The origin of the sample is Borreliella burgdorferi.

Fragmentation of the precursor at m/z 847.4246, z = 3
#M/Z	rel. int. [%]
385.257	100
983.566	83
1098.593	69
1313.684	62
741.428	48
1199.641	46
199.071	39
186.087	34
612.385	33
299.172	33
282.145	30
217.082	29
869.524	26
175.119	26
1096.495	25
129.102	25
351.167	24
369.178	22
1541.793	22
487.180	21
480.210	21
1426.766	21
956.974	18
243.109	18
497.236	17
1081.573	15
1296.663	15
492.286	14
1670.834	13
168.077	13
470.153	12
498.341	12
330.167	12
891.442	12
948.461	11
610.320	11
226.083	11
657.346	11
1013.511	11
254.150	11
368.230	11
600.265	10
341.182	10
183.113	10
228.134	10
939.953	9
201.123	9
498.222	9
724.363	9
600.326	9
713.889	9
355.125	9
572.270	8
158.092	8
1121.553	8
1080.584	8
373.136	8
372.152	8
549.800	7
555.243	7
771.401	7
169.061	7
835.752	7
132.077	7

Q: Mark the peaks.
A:
- 175.119: y1 +R
- 385.257: y3 +PI
- 498.341: y4 +I
- 612.385: y5 +N
- 741.428: y6 +E
- 869.524: y7 +K
- 983.566: y8 +N
- 492.286: y8++
- 1098.593: y9 +N[Deamidated]
- 549.800: y9++
- 1199.641: y10 +T
- 600.326: y10++
- 1313.684: y11 +N
- 657.346: y11++
- 1426.766: y12 +I
- 713.889: y12++
- 1541.793: y13 +D
- 771.401: y13++
- 1670.834: y14 +E
- 956.974: y16++ +NQ
- 1013.511: y17++ +I
- 1121.553: y19++ +SE
- 186.087: b2 +QG
- 299.172: b3 +L
- 368.230: y3-NH3
- 1080.584: y9-H2O
- 1081.573: y9-NH3
- 1296.663: y11-NH3
- 948.461: y16-NH3++
- 168.077: b2-H2O
- 169.061: b2-NH3
- 282.145: b3-NH3
- 369.178: b4-NH3
- 497.236: b5-H2O
- 498.222: b5-NH3
- 610.320: b6-H2O
- 724.363: b7-H2O
- 1096.495: b10-H2O
- 158.092: a2
- 183.113: internal LS-H2O
- 199.071: internal SE-H2O
- 201.123: internal LS
- 217.082: internal SE
- 228.134: internal IN
- 243.109: internal NQ
- 330.167: internal LSE
- 355.125: internal QED-H2O
- 372.152: internal NQE
- 373.136: internal QED
- 487.180: internal NQED

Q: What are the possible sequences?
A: QGLSEINQEDINTN[Deamidated]NKENIPIR
Match confidence: 0.98

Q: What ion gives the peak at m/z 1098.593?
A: The ion at m/z 1098.593 is y9, corresponding to the last 9 residues (NNKENIPIR), charge 1+.

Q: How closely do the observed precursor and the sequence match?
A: Theoretical m/z = 847.4244, thus error = +0.2 ppm.

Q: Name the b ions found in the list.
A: b2 and b3.